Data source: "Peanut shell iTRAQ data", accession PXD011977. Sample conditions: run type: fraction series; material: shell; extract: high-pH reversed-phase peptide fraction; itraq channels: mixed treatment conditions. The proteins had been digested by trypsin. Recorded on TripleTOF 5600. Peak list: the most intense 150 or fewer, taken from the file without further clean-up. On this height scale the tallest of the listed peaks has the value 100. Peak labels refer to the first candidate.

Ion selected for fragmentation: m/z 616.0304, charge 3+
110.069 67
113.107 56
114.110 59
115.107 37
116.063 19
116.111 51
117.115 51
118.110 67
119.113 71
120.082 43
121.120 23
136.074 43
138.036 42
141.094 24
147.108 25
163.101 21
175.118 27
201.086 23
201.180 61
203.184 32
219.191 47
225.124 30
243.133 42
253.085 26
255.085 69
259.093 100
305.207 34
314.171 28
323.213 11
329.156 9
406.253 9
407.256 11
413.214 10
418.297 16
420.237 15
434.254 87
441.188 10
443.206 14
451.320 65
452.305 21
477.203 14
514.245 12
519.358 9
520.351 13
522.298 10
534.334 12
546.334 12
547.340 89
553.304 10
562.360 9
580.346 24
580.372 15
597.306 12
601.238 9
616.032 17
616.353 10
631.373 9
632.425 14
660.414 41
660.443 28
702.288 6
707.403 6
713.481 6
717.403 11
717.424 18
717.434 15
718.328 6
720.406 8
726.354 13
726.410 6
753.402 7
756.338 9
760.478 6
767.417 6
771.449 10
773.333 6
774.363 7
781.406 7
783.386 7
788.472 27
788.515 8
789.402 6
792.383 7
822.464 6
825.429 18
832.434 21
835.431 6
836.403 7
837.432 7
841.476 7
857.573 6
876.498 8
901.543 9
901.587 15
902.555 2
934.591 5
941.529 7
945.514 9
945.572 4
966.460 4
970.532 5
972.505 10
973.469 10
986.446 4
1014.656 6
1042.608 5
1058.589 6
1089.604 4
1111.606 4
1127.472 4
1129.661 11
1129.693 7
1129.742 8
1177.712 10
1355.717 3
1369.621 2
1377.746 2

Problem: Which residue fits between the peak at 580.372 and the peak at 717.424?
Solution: The observed gap, 137.052, agrees with the residue mass of histidine (H), 137.059.

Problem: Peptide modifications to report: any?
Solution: Yes, it bears an iTRAQ 8-plex tag on the N-terminus and an iTRAQ 8-plex tag on K10.

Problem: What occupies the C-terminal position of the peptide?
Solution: That is lysine (K).

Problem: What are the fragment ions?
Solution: y1 = 451.320, y2 = 580.372, y3 = 717.424, y4 = 832.434, y5 = 945.514, b1 = 434.254, b2 = 547.340, b3 = 660.414, b4 = 788.472, b6 = 1014.656, b7 = 1129.693, y2-H2O = 562.360, b4-NH3 = 771.449, b9-H2O = 1377.746, a1 = 406.253, a3 = 632.425, parent+++ = 616.032, imm. H = 110.069, reporter ion = 113.107, reporter ion = 114.110, reporter ion = 115.107, reporter ion = 116.111, reporter ion = 117.115, reporter ion = 118.110, reporter ion = 119.113, reporter ion = 121.120

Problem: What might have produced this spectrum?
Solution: [+304.2054]-ELIQLLDHEK[+304.2054] [near certain]

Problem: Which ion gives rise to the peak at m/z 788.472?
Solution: Peak m/z 788.472 -> b4: the first 4 residues (ELIQ), charge 1+.

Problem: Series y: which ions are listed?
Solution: y1, y2, y3, y4 and y5.

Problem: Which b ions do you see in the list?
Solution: b1, b2, b3, b4, b6 and b7.

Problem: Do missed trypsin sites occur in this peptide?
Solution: Zero missed sites.